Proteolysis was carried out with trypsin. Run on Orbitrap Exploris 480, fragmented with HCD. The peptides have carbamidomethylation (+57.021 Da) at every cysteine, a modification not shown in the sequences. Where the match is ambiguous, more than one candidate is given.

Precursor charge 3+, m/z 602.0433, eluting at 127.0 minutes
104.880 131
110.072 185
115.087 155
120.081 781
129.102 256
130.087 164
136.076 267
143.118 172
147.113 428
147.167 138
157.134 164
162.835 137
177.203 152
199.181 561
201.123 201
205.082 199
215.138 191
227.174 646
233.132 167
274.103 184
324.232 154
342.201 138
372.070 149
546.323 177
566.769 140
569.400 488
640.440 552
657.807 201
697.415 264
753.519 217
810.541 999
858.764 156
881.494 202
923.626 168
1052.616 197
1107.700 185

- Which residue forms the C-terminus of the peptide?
  Lysine (K).

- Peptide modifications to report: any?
  Negative.

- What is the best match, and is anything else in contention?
  - LLLLDEPSLGLAPLIVK (99%)

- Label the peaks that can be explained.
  {"129.102": "y1-H2O", "130.087": "y1-NH3", "147.113": "y1", "199.181": "a2", "201.123": "int. SL", "227.174": "b2", "342.201": "int. LLD", "569.400": "y5", "640.440": "y6", "697.415": "b6", "753.519": "y7", "810.541": "y8", "881.494": "b8", "923.626": "y9", "1107.700": "y11"}

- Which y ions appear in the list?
  y1, y5, y6, y7, y8, y9 and y11.